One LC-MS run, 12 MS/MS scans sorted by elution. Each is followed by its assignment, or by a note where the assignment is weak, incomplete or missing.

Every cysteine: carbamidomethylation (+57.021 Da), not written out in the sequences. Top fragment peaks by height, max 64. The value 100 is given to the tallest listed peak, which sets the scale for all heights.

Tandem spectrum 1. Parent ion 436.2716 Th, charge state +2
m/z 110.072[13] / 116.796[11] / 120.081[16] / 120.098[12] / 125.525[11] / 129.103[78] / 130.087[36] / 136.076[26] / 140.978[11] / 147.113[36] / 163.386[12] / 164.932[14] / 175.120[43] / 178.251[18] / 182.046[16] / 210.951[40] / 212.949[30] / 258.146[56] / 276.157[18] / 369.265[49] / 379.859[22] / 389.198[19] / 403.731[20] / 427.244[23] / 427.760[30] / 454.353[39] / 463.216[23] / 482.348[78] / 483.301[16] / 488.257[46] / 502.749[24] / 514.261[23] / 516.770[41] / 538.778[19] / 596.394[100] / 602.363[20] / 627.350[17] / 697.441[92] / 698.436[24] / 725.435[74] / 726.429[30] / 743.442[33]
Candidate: RLVINEK
Chance of being right: 0.55
Assignments:
m/z 129.103: y1-H2O
m/z 130.087: y1-NH3
m/z 147.113: y1
m/z 258.146: y2-H2O
m/z 276.157: y2
m/z 369.265: b3
m/z 427.760: precursor-NH3^2
m/z 454.353: a4
m/z 482.348: b4
m/z 596.394: b5
m/z 697.441: a6
m/z 725.435: b6

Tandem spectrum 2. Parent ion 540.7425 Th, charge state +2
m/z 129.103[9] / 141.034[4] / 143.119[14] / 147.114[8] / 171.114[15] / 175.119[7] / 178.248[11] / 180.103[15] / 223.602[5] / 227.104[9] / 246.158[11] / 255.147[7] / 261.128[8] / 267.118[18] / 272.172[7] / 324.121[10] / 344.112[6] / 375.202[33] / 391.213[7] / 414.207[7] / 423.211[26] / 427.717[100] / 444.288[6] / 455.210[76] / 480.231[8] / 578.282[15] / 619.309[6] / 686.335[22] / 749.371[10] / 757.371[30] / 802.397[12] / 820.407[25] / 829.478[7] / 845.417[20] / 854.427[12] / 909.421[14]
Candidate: unidentified

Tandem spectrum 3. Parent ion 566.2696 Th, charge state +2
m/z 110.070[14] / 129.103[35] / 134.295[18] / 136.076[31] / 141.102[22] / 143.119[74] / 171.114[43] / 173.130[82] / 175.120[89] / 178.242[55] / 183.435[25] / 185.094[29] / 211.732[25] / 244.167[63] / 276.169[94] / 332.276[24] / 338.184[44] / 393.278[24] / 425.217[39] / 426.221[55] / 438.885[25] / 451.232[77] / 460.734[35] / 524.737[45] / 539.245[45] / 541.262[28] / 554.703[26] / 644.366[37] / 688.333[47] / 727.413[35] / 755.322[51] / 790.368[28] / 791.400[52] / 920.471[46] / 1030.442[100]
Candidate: not identified

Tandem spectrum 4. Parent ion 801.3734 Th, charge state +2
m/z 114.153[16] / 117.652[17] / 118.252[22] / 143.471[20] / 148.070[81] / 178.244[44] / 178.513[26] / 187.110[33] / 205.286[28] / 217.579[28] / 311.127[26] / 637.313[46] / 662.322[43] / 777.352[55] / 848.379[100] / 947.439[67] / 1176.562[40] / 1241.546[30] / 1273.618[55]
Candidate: none found

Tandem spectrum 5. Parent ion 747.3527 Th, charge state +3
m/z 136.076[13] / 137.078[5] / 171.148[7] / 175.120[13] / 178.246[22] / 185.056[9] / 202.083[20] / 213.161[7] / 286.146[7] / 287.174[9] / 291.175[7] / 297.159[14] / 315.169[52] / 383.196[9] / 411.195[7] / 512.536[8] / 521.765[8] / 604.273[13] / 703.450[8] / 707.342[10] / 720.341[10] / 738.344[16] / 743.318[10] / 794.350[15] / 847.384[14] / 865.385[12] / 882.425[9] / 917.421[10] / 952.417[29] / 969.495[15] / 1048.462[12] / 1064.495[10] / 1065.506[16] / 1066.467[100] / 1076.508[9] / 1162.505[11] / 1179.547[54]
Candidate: unknown

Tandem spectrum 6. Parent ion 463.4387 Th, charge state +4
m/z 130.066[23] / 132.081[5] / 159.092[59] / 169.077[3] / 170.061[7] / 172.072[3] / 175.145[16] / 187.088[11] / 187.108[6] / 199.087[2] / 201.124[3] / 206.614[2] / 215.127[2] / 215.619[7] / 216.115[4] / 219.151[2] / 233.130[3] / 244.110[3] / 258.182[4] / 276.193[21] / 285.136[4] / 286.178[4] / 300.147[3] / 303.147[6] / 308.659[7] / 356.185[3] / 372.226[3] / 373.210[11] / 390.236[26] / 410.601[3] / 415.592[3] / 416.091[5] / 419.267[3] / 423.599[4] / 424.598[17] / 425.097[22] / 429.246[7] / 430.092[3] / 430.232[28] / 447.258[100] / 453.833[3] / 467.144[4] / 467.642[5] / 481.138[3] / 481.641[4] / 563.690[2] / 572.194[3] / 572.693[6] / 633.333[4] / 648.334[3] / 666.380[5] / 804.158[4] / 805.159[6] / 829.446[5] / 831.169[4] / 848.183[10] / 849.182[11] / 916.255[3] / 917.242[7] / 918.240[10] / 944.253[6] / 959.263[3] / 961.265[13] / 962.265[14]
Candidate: not identified

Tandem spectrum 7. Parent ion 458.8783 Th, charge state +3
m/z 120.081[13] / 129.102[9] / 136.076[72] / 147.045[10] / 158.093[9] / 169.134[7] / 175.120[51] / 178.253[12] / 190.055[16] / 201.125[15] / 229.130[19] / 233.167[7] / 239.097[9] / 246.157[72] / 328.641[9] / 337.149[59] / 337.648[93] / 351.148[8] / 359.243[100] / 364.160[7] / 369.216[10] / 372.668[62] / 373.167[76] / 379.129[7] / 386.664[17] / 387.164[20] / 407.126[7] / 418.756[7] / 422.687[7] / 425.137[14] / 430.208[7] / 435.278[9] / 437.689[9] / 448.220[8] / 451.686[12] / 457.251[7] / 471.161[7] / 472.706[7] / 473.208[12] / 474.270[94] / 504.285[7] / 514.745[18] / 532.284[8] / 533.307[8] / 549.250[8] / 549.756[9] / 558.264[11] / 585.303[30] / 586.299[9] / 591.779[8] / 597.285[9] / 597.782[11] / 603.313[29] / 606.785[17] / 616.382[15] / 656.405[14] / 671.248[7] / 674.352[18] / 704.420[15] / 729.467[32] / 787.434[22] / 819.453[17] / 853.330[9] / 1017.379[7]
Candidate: not identified

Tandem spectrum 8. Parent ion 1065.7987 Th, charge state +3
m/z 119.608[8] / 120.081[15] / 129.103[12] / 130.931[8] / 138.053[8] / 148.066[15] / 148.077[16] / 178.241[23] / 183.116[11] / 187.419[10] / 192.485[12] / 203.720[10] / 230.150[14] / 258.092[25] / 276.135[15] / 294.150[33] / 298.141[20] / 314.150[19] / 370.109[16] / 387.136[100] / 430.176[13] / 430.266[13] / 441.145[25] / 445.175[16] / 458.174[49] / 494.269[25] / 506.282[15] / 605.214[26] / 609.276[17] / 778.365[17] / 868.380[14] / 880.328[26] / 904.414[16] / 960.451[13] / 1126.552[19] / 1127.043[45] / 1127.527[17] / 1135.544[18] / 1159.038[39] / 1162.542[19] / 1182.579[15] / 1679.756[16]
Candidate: none found

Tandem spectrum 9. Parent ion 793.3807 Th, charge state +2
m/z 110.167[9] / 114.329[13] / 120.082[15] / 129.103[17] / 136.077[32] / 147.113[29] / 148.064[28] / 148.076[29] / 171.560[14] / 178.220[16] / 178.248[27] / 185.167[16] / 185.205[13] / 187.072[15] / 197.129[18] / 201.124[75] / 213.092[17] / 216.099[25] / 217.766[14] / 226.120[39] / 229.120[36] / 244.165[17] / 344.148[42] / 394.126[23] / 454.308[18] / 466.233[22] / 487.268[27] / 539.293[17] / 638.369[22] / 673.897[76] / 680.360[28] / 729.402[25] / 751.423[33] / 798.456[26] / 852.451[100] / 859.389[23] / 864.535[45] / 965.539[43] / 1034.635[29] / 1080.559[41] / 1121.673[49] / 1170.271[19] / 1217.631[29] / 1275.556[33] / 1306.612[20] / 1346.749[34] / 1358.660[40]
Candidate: unassigned

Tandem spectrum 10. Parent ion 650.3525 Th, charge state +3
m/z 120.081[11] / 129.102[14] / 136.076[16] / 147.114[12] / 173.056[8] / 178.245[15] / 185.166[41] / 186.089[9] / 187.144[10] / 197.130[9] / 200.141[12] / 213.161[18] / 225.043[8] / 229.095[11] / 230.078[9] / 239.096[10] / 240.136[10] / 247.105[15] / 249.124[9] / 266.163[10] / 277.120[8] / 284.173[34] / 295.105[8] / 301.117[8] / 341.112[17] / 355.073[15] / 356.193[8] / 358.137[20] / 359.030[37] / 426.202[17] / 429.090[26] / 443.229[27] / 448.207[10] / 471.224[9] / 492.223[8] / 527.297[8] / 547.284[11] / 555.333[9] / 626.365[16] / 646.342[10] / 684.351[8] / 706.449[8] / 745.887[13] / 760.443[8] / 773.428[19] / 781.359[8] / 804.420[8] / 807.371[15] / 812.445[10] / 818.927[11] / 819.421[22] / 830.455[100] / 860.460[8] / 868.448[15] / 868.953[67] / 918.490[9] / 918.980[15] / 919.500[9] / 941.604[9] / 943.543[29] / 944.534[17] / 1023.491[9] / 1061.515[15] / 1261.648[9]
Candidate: unassigned

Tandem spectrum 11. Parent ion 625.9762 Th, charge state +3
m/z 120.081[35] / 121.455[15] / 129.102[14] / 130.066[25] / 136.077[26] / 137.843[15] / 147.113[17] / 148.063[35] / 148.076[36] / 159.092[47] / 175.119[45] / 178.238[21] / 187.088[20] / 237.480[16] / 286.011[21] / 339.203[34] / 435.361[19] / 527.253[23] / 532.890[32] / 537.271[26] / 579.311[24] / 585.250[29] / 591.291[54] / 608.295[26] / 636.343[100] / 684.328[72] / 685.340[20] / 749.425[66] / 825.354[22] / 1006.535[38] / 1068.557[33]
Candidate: TPEEQVWADAIVDQFK
Chance of being right: 0.90
Assignments:
m/z 120.081: immonium F
m/z 129.102: y1-H2O
m/z 147.113: y1
m/z 159.092: immonium W
m/z 537.271: y4
m/z 585.250: b5
m/z 636.343: y5
m/z 684.328: b6
m/z 749.425: y6
m/z 1006.535: y9

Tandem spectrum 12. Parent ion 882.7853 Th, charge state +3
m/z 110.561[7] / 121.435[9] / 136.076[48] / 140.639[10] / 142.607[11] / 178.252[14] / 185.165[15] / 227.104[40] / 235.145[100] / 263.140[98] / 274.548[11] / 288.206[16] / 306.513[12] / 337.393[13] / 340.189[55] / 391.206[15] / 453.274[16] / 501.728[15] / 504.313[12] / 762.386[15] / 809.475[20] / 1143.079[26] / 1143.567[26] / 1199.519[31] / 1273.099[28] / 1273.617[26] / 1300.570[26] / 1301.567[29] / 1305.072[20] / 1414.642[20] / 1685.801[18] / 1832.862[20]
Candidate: unidentified

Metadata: Species of origin: Caenorhabditis elegans. Sample details: material: whole body; genotype: wild type; treatment: Pseudomonas lurida MYb11; time: 12 h post L4 (young adult); medium: peptone-free medium plates. The digestion used trypsin. These are HCD spectra acquired on Orbitrap Fusion Lumos.